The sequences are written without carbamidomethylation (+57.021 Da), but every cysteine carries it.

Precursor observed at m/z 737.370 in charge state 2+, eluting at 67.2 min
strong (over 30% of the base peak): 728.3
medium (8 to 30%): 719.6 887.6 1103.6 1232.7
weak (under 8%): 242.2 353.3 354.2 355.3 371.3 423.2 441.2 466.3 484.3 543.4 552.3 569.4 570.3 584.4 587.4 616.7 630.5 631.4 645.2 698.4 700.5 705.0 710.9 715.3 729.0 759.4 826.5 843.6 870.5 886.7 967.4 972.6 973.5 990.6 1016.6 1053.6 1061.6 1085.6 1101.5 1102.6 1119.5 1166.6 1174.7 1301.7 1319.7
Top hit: QLESEQQFESLK[Label:13C(6)15N(2)] [0.99]
PTMs: a heavy SILAC label on K12; Chemical formula: C57[13C]6H100N14[15N]2O24; Calculated monoisotopic mass: 1472.7238 Da; Intensity explained: 75%; Species: Staphylococcus aureus; Measured neutral mass: 1472.725 Da; Order not shown by the fragments: Q1-L2, S10-K12
Assignments:
mz,ion
355.3,y3
484.3,y4
631.4,y5
759.4,y6
887.6,y7
1016.6,y8
1103.6,y9
552.3,y9++
1232.7,y10
1119.5,b9
870.5,y7-NH3
354.2,b3-NH3
826.5,b7-NH3
973.5,b8-NH3
1101.5,b9-H2O
1102.6,b9-NH3
728.3,precursor-H2O++

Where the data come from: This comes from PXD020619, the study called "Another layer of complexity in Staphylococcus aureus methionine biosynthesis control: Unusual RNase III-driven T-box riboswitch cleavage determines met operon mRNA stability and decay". Sample from Staphylococcus aureus subsp. aureus str. Newman. The digesting enzyme was trypsin. How were the ions fragmented? By CID. Fragment m/z values are accurate only to about 0.5.